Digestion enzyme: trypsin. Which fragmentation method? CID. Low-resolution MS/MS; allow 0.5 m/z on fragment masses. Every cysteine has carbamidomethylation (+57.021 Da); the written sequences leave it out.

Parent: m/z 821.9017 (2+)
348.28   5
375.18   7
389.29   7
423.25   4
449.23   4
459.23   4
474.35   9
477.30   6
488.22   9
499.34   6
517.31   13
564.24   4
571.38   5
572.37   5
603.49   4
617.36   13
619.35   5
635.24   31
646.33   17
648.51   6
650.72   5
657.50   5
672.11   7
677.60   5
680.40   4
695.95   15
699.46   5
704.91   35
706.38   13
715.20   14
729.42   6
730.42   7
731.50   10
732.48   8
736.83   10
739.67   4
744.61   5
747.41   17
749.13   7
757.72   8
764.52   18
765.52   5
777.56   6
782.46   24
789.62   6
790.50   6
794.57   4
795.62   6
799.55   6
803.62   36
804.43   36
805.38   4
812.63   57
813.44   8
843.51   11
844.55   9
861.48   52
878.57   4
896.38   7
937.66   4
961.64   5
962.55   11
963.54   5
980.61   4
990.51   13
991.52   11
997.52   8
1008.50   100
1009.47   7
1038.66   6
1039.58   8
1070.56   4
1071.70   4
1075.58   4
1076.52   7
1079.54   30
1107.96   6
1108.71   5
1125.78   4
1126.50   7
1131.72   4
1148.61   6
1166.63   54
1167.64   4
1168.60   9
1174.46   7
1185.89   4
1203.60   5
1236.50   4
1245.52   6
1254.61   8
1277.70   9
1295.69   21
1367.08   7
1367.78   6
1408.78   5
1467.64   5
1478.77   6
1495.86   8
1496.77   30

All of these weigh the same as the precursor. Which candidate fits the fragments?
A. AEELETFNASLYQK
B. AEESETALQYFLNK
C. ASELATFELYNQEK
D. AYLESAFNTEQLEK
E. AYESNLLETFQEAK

Choice D, AYLESAFNTEQLEK. Per candidate, the matched b and y ions number 4 for A, 3 for B, 6 for C, 23 for D and 4 for E.

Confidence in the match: 0.99
Identified fragments: [(389.29, "y3 +LEK"), (517.31, "y4 +Q"), (646.33, "y5 +E"), (747.41, "y6 +T"), (861.48, "y7 +N"), (1008.50, "y8 +F"), (1079.54, "y9 +A"), (1166.63, "y10 +S"), (1295.69, "y11 +E"), (1408.78, "y12 +L"), (704.91, "y12²⁺"), (348.28, "b3 +AYL"), (477.30, "b4 +E"), (564.24, "b5 +S"), (635.24, "b6 +A"), (782.46, "b7 +F"), (896.38, "b8 +N"), (997.52, "b9 +T"), (1126.50, "b10 +E"), (1254.61, "b11 +Q"), (1367.78, "b12 +L"), (1496.77, "b13 +E"), (499.34, "y4-H2O"), (729.42, "y6-H2O"), (730.42, "y6-NH3"), (843.51, "y7-H2O"), (990.51, "y8-H2O"), (1148.61, "y10-H2O"), (1277.70, "y11-H2O"), (695.95, "y12-H2O²⁺"), (459.23, "b4-H2O"), (617.36, "b6-H2O"), (1236.50, "b11-H2O"), (1478.77, "b13-H2O"), (449.23, "a4"), (812.63, "parent-H2O²⁺"), (1009.47, "y8 iso1"), (1167.64, "y10 iso1")]